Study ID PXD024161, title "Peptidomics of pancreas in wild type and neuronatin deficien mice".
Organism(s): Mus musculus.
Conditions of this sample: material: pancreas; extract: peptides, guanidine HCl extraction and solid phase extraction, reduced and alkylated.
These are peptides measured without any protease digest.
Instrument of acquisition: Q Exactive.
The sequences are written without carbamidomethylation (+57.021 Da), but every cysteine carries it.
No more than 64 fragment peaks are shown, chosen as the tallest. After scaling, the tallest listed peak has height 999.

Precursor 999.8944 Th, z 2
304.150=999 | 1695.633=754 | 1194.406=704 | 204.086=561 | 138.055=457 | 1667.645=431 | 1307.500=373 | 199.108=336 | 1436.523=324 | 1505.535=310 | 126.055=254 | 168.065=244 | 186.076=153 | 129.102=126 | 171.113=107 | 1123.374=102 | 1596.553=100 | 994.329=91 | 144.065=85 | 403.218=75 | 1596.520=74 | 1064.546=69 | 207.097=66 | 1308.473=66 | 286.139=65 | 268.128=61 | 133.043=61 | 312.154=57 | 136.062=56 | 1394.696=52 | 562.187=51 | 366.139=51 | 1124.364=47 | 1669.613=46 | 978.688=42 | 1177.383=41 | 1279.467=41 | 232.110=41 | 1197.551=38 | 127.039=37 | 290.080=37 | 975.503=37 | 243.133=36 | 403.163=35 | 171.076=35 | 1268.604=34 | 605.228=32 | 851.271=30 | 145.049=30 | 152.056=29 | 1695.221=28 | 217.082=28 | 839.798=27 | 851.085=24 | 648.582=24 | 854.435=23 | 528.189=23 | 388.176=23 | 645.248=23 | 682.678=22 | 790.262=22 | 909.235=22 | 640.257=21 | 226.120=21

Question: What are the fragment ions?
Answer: Imm-C(cam) 133.04; internal PT-CO 171.11; internal PT 199.11; y(2) 207.10; internal LE 243.13; y(3)-H2O 286.14; internal EC 290.08; y(3) 304.15; b(3) 388.18; internal LEC 403.16; y(4) 403.22; b(9)^2+ 562.19; b(5) 605.23; b(11)-H2O^2+ 645.25; b(14)-NH3^2+ 839.80; b(8) 994.33; b(9) 1123.37; b(10)-NH3 1177.38; b(10) 1194.41; b(11) 1307.50; b(12) 1436.52; b(13) 1596.55; a(14) 1667.65; b(14) 1695.63

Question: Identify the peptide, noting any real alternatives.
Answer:
1. RCAGCCNDEALECVPTS | near certain

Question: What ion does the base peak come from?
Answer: m/z 304.150 is due to y(3), that is, the last 3 residues (PTS), charge 1+.

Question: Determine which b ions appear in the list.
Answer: b3, b5, b8, b9, b10, b11, b12, b13 and b14.

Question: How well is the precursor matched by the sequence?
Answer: The theoretical m/z is 999.8923, which gives an error of +2.1 ppm.

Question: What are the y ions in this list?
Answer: y2, y3 and y4.